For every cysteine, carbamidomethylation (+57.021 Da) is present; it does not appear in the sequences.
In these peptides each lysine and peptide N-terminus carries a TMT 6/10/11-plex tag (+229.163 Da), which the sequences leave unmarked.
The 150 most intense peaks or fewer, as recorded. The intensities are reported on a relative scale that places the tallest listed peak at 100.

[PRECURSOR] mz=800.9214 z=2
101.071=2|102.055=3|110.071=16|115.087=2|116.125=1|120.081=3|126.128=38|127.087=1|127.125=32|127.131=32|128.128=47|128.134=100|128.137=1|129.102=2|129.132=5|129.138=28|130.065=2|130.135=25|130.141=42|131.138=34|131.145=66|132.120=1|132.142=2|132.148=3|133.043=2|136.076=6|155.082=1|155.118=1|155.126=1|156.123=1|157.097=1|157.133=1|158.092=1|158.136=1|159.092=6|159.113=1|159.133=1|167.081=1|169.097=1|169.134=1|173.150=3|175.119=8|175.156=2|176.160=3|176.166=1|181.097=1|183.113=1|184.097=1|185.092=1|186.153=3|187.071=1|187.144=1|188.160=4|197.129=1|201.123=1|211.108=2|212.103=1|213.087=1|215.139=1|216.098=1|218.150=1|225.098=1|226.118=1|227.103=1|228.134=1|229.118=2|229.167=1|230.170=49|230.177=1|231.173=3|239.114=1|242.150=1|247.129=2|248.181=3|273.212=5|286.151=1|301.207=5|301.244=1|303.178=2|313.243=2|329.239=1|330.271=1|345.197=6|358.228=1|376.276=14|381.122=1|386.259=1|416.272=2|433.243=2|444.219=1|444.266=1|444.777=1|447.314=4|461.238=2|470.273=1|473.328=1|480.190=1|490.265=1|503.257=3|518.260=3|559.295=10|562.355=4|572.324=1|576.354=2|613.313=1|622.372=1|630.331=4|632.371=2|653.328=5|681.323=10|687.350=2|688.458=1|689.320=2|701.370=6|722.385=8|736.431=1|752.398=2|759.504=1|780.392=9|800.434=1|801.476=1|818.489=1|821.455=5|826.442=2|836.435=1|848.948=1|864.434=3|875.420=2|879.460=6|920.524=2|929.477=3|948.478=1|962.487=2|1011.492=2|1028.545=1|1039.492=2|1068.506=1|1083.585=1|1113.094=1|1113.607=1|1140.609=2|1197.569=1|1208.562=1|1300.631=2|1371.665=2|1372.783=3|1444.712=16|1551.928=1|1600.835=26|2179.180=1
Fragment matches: {"376.28": "y(1) +K", "562.36": "y(2) +W", "722.39": "y(3) +C", "821.46": "y(4) +V", "920.52": "y(5) +V", "1083.59": "y(6) +Y", "1140.61": "y(7) +G", "1300.63": "y(8) +C", "301.21": "b(1) +A", "461.24": "b(2) +C", "518.26": "b(3) +G", "681.32": "b(4) +Y", "780.39": "b(5) +V", "879.46": "b(6) +V", "1039.49": "b(7) +C", "273.21": "a(1)", "433.24": "a(2)", "490.27": "a(3)", "653.33": "a(4)", "752.40": "a(5)", "1011.49": "a(7)", "1600.84": "precursor", "381.12": "int CGY", "480.19": "int CGYV", "133.04": "immonium C(cam)", "136.08": "immonium Y", "159.09": "immonium W", "230.17": "tag ion", "126.13": "tag reporter", "127.13": "tag reporter", "127.13": "tag reporter", "128.13": "tag reporter", "128.13": "tag reporter", "128.14": "tag reporter", "129.13": "tag reporter", "129.14": "tag reporter", "130.14": "tag reporter", "130.14": "tag reporter", "131.14": "tag reporter", "131.15": "tag reporter", "132.14": "tag reporter M+1", "132.15": "tag reporter M+1", "231.17": "tag ion M+1"}
Candidates, best first:
1. ACGYVVCWK | 99%
PTMs: only the fixed ones
Chemical formula: C67[13C]8H115N15[15N]2O17S2
Calculated mass: 1599.8307 Da
Share of listed intensity explained: 75%
Bonds covered: 8 of 8
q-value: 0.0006

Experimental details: The specimen is from Homo sapiens. Sample conditions: material: esophageal biopsy; multiplexed: Barrett's esophagus, paired adjacent normal and non-Barrett's control biopsies. Enzymatic digestion was performed using trypsin. Source instrument: Q Exactive HF-X. Fragment m/z values are singly charged equivalents where a charge could be assigned, and as recorded otherwise.